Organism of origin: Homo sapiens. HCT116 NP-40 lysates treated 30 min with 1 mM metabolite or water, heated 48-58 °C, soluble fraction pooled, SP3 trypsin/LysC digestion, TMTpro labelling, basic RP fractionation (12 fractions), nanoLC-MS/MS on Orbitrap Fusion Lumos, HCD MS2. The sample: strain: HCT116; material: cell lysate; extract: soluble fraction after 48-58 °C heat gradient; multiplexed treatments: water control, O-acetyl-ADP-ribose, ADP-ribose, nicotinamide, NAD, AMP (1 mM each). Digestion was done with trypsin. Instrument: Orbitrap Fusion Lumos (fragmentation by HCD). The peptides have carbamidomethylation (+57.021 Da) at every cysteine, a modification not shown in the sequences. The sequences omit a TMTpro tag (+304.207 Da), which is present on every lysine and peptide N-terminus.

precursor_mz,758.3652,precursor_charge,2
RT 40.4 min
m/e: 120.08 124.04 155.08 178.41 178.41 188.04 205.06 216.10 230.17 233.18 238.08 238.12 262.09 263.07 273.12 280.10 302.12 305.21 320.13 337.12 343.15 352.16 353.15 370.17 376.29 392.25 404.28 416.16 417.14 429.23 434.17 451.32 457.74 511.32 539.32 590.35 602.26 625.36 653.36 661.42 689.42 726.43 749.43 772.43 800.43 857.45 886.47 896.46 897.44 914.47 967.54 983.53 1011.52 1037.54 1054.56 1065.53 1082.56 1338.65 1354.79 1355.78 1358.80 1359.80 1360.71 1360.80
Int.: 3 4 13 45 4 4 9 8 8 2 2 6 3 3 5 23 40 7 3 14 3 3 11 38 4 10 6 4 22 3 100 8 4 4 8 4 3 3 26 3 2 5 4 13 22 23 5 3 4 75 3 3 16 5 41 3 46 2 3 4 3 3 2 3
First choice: SFNFGGPAPGM[+15.9949]N
Confidence: 99%
Mods: oxidation on M11 | Calculated monoisotopic mass: 1514.7149 Da | Bonds covered: 10 of 11 | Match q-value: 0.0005 | Taxon: Homo sapiens | Measured neutral mass: 1514.716 Da
Peaks accounted for:
immonium F 120.08
int GP 155.08
int GM[+15.9949] 205.06
y2-CH4SO 216.10
y2-H2O 262.09
y2-NH3 263.07
y3-CH4SO 273.12
y2 280.10
int PGM[+15.9949] 302.12
whole tag 305.21
y3 337.12
y4-CH4SO 370.17
b1 392.25
y4-H2O 416.16
y4-NH3 417.14
y4 434.17
a2 511.32
b2 539.32
y6 602.26
a3 625.36
b3 653.36
a4 772.43
b4 800.43
b5 857.45
a6 886.47
b6-H2O 896.46
b6-NH3 897.44
b6 914.47
a7 983.53
b7 1011.52
a8 1054.56
b8-NH3 1065.53
b8 1082.56